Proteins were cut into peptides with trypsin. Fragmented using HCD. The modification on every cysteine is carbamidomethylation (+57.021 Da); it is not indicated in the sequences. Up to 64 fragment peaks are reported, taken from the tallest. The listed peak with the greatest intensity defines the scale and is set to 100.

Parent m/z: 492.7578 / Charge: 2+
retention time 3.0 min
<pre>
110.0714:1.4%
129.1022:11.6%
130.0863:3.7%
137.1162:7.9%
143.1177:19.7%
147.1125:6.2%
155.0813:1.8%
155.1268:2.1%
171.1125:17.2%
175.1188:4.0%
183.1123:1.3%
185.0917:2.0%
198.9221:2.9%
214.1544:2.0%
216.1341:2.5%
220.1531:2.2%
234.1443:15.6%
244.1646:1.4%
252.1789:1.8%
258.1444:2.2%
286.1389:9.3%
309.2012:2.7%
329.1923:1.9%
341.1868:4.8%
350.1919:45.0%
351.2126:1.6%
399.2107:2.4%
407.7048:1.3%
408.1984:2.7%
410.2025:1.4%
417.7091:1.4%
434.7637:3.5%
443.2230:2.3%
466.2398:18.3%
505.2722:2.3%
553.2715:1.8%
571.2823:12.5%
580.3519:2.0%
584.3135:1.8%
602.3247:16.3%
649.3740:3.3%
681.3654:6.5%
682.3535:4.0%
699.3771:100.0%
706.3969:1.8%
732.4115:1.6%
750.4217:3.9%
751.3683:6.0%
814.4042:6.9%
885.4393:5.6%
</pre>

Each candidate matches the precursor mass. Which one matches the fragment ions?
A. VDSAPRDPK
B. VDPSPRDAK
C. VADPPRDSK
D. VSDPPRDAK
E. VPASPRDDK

It is C, VADPPRDSK. Matches (b and y ions) = 4 for A, 3 for B, 13 for C, 3 for D and 3 for E.

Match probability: 99%
Fragment ions: y6 (699.3771), y6++ (350.1919), a2 (143.1177), internal DPPR (466.2398), b2 (171.1125), y5 (602.3247), y2 (234.1443), y1-H2O (129.1022), b3 (286.1389), y7 (814.4042), y6-H2O (681.3654), y1 (147.1125), b7 (751.3683), y8 (885.4393), y6-H2O++ (341.1868), y6-NH3 (682.3535), y1-NH3 (130.0863), y2-H2O (216.1341), y8++ (443.2230), y4 (505.2722), a3 (258.1444), internal PPRDS (553.2715), y5-H2O (584.3135), internal PPR (351.2126), y7++ (407.7048)